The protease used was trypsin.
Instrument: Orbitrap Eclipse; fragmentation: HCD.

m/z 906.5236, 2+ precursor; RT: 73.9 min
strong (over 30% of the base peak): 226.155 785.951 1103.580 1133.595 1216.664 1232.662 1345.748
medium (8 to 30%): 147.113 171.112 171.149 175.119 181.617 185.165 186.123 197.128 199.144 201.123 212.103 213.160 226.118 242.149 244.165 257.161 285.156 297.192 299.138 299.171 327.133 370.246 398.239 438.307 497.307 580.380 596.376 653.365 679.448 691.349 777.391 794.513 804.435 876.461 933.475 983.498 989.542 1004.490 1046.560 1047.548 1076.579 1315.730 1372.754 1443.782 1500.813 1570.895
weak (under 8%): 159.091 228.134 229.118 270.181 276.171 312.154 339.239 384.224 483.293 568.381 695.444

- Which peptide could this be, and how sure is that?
  GLAPKLVGSLVAMVVSDR
Est. probability: 0.99

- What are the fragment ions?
  171.112	b2+
175.119	y1+
242.149	b3+
270.181	int LVG
297.192	int APK
339.239	int PKL
438.307	int PKLV
580.380	b6+
679.448	b7+
777.391	y7+
785.951	y15++
876.461	y8+
989.542	y9+
1076.579	y10+
1133.595	y11+
1232.662	y12+
1345.748	y13+
1570.895	y15+

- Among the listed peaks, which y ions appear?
  y1, y7, y8, y9, y10, y11, y12, y13 and y15.

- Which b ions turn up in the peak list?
  b2, b3, b6 and b7.